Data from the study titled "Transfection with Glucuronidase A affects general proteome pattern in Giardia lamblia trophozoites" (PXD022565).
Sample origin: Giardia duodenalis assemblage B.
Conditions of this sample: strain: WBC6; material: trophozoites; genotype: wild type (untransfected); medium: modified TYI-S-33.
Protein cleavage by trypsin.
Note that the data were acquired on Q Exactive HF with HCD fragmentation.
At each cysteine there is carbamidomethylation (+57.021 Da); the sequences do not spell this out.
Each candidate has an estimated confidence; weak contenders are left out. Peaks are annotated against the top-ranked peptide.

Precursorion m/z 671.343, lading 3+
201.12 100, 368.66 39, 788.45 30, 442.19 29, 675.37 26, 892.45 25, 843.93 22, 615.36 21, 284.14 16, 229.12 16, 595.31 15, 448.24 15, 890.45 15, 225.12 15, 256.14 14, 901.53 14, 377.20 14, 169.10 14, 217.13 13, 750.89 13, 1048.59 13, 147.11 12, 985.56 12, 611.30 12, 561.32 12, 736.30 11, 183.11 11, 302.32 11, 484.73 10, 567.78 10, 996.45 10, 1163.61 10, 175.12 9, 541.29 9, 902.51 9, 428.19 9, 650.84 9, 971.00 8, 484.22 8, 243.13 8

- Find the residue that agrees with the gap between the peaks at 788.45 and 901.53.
  The interval measures 113.08 and matches leucine or isoleucine (L/I), residue mass 113.08.

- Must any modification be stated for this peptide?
  No modification to report.

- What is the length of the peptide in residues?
  The peptide is 17 residues long.

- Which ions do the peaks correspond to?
  y1 = 147.11; y3 = 377.20; y4 = 448.24; y5 = 561.32; y6 = 675.37; y7 = 788.45; y8 = 901.53; y11++ = 650.84; y13++ = 750.89; y14++ = 843.93; y15++ = 892.45; y15+++ = 595.31; b2 = 229.12; a2 = 201.12; int PW-CO = 256.14; int PW = 284.14; int PWAE = 484.22; int PWAEHD = 736.30

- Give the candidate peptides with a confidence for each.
  DLPWAEHDFLLNLATEK, secure, 99%